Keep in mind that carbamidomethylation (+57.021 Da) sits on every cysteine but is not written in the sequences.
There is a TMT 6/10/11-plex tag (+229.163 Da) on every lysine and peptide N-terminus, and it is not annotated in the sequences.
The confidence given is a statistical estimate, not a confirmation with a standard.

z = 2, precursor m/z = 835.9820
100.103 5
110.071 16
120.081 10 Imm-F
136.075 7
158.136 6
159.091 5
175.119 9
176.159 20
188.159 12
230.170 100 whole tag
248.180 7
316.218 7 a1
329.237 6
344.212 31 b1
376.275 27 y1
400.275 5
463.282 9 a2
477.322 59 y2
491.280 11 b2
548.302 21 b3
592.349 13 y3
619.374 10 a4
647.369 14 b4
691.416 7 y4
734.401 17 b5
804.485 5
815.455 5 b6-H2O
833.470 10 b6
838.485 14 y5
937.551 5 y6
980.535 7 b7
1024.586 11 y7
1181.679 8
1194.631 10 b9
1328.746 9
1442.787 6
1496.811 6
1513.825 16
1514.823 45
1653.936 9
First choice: NFGVSVFVDTK
How sure: secure, 99%
Matched intensity: 66%
Bond coverage: 10 of 10
Protein match: Uncharacterized protein (NEMVEDRAFT_v1g240898, A7RV51)
Residues: 386-396
Taxon: Nematostella vectensis
Neutral mass: 1669.949 Da

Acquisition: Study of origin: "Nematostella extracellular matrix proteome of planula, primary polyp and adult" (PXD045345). The sample derives from Nematostella vectensis. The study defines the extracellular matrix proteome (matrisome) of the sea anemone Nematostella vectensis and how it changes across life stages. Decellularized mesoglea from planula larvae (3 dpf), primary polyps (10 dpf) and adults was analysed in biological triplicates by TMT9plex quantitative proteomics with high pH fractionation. Sample details: material: decellularized mesoglea (extracellular matrix). Proteolysis was carried out with trypsin. MS used: Q Exactive.